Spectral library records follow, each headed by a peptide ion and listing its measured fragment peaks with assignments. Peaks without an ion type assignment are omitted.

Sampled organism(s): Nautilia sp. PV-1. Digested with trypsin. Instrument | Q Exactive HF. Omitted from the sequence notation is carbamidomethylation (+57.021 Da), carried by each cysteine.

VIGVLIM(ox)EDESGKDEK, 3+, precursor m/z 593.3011
129.102 17 y1-H2O
147.113 4 y1
157.097 4 internal GV
185.165 100 a2
213.160 28 b2
258.144 11 y2-H2O
270.181 59 b3
276.155 23 y2
374.211 4 internal LIM(ox)
383.263 4 internal IGVL
391.181 10 y3
576.298 4 y5
616.784 12 y11-CH4SO++
648.784 18 y11++
663.329 6 y6
673.327 4 y12-CH4SO++
705.325 15 y12++
751.369 4 y14-CH4SO++
751.872 6 b14++
783.369 23 y14++
792.372 5 y7
907.398 12 y8
1018.432 4 y9-H2O
1036.445 30 y9
1119.478 27 y10-CH4SO
1165.462 4 y10-H2O
1183.476 29 y10
1296.558 5 y11
Estimated probability: 99%

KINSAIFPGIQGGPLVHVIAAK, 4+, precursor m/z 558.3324
110.071 11 imm. H
120.081 100 imm. F
129.102 31 y1-H2O
147.113 21 y1
155.081 34 internal PG
186.087 7 internal QG
202.082 7 internal NS
218.150 9 y2
268.165 11 internal PGI
289.187 12 y3
319.702 10 y6++
396.223 20 internal PGIQ
402.270 33 y4
486.291 30 y15+++
501.338 20 y5
514.298 25 b5
531.326 20 y11++
586.843 56 y12-NH3++
599.385 8 a6
609.369 7 b6-H2O
627.379 55 b6
638.398 52 y6
680.408 7 y14++
728.933 27 y15++
737.465 21 y7
774.448 52 b7
928.523 37 b9
947.603 8 y9
1061.645 23 y11
Estimated probability: 99%

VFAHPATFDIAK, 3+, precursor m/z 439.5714
110.072 96 imm. H
120.081 100 imm. F
129.102 32 y1-H2O
130.086 20 y1-NH3
147.113 30 y1
200.139 17 y2-H2O
218.150 25 y2
219.149 32 a2
331.233 14 y3
356.171 57 internal FAH
364.151 12 internal TFD
491.259 14 y9-H2O++
500.266 14 y9++
532.239 45 internal PATFD
694.374 14 y6
765.410 12 y7
862.465 96 y8
Estimated probability: 99%

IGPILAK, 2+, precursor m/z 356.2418
129.102 15 y1-H2O
130.086 9 y1-NH3
143.118 10 a2
147.113 17 y1
155.081 8 internal GP
171.113 20 b2
183.149 28 internal PI-CO
199.181 7 internal IL-CO
211.144 20 internal PI
218.150 24 y2
227.175 3 internal IL
240.170 3 a3
268.165 24 b3
271.189 55 y5++
324.228 15 internal PIL
331.234 50 y3
353.255 13 a4
381.249 11 b4
395.265 6 internal PILA
444.317 21 y4
541.371 40 y5
598.392 100 y6
Estimated probability: 99%

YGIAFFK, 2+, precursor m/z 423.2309
120.081 13 imm. F
129.102 22 y1-H2O
130.086 5 y1-NH3
136.075 100 imm. Y
147.112 20 y1
193.096 3 a2
221.091 3 b2
242.149 11 internal GIA
294.180 22 y2
441.248 11 y3
512.285 15 y4
625.367 4 y5
682.390 23 y6
Estimated probability: 99%